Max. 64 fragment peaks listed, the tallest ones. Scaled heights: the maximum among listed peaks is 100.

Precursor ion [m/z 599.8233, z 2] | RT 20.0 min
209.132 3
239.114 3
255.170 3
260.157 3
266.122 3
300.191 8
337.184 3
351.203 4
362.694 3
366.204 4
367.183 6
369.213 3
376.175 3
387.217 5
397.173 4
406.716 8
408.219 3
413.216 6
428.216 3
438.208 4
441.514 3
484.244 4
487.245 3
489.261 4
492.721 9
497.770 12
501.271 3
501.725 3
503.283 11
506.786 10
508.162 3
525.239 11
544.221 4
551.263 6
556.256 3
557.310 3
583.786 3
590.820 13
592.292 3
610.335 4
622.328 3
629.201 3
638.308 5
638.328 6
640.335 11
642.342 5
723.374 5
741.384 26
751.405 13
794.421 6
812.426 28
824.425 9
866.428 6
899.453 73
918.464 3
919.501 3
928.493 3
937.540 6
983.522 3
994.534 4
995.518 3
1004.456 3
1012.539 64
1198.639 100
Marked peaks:
503.283	y4
640.335	y5 +H
741.384	y6 +T
812.426	y7 +A
406.716	y7(2+)
899.453	y8 +S
1012.539	y9 +I
300.191	b3 +SVI
387.217	b4 +S
824.425	b8
622.328	y5-18
723.374	y6-18
794.421	y7-18
994.534	y9-18
995.518	y9-17
497.770	y9-18(2+)
369.213	b4-18
919.501	b9-18
590.820	parent-18(2+)
1198.639	parent
239.114	internal-TH
266.122	internal-HQ
438.208	internal-ATHQ
Top hit: SVISATHQIDK
Match probability: 0.99
Modifications: none; Calculated monoisotopic mass: 1197.6354 Da; Error: -2.8 ppm; Protein match: TonB-dependent outer membrane receptor (CCNA_01149, A0A0H3C8R7); Observed mass: 1197.632 Da; Order not fixed by the main ion series: S1-V2, I9-K11

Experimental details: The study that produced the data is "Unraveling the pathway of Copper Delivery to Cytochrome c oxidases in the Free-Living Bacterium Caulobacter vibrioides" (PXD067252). Species of origin: Caulobacter vibrioides NA1000. Conditions of this sample: strain: NA1000; material: whole cells. Peptides were produced with trypsin as the protease. Data were collected on timsTOF Pro.